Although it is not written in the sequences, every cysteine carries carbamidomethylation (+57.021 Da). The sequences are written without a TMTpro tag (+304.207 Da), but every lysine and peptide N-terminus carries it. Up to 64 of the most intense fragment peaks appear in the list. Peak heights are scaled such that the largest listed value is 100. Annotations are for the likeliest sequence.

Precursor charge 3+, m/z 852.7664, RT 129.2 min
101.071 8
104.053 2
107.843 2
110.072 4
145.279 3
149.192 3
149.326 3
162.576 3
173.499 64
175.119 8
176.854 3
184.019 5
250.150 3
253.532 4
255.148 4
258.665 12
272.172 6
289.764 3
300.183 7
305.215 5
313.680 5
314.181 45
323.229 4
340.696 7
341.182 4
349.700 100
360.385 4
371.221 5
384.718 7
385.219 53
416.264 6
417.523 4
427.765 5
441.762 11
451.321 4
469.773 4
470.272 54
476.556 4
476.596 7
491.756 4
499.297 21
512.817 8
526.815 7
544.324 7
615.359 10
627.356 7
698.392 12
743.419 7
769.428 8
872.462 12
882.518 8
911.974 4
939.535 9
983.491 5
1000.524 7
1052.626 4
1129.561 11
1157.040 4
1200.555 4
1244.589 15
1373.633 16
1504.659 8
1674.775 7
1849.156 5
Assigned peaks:
101.071 → immonium Q
104.053 → immonium M
110.072 → immonium H
175.119 → y1
250.150 → b2 2+
305.215 → tag ion
314.181 → b3 2+
340.696 → b4-H2O 2+
349.700 → b4 2+
385.219 → b5 2+
416.264 → y3
441.762 → b6 2+
470.272 → b7 2+
491.756 → y8-H2O 2+
499.297 → b2
526.815 → b8 2+
544.324 → y4
615.359 → y5
627.356 → b3
698.392 → b4
743.419 → y6
769.428 → b5
872.462 → y7
882.518 → b6
939.535 → b7
983.491 → y8-NH3
1000.524 → y8
1052.626 → b8
1129.561 → y9
1244.589 → y10
1373.633 → y11
1674.775 → y14
Likeliest peptide: GHQAALGLMEDEQEQAQQLR [confident, 99%]
Modified residues: only the fixed ones
Chemical formula: C100[13C]7H175N31[15N]2O37S
Share of listed intensity explained: 70%
Bonds covered: 17 of 19
From protein: Secernin-2 (Scrn2, Q8VCA8)
Location: 361-380
Protein's organism: Mus musculus
Measured neutral mass: 2555.277 Da

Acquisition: The sample comes from Mus musculus. Proteins were subjected to digestion with trypsin. Instrument used: Orbitrap Fusion. Fragmentation used: HCD.